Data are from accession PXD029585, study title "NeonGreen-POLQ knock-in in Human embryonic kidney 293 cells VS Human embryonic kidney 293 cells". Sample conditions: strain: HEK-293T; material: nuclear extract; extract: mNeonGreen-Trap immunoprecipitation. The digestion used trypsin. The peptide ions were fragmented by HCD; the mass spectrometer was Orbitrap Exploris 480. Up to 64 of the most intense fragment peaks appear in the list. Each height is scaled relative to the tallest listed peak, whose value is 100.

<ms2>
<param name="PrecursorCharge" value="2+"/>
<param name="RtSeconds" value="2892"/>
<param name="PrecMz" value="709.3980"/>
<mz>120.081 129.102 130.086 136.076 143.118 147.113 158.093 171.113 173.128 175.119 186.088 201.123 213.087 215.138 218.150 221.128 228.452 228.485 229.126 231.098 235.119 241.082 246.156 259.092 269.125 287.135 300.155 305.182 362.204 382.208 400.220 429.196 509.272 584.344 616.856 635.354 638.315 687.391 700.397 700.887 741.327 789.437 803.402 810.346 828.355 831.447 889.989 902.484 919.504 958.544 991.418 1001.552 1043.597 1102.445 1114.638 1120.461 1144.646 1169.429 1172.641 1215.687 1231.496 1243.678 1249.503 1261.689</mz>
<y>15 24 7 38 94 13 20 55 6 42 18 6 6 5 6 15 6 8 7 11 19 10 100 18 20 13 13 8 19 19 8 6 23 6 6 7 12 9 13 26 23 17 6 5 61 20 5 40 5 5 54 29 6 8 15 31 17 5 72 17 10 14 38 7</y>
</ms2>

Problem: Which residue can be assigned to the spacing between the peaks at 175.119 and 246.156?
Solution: The spacing comes out at 71.037. That corresponds to alanine (A), residue mass 71.037.

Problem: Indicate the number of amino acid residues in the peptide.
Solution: Number of residues: 13.

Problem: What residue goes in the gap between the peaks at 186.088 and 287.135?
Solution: Observed 101.047, residue mass 101.048, matched to threonine (T).

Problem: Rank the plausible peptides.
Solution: NATLVAGRFIEAR
Probability: 99%

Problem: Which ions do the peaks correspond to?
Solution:
- 175.119: y1
- 246.156: y2
- 635.354: y5
- 919.504: y8
- 616.856: y11²⁺
- 186.088: b2
- 287.135: b3
- 400.220: b4
- 1043.597: b10
- 1172.641: b11
- 1243.678: b12
- 229.126: y2-NH3
- 831.447: y7-NH3
- 902.484: y8-NH3
- 1001.552: y9-NH3
- 1114.638: y10-NH3
- 1215.687: y11-NH3
- 269.125: b3-H2O
- 382.208: b4-H2O
- 158.093: a2
- 1144.646: a11
- 700.397: precursor-H2O²⁺
- 700.887: precursor-NH3²⁺
- 143.118: int. VA-CO
- 171.113: int. VA
- 215.138: int. TL
- 120.081: imm F

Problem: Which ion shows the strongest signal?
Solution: m/z 246.156 corresponds to y2, i.e. the last 2 residues (AR), charge 1+.

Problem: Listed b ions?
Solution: b2, b3, b4, b10, b11 and b12.

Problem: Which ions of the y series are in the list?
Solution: y1, y2, y5, y8 and y11.

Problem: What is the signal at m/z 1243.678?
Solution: Peak at m/z 1243.678, assigned b12: the first 12 residues (NATLVAGRFIEA), charge 1+.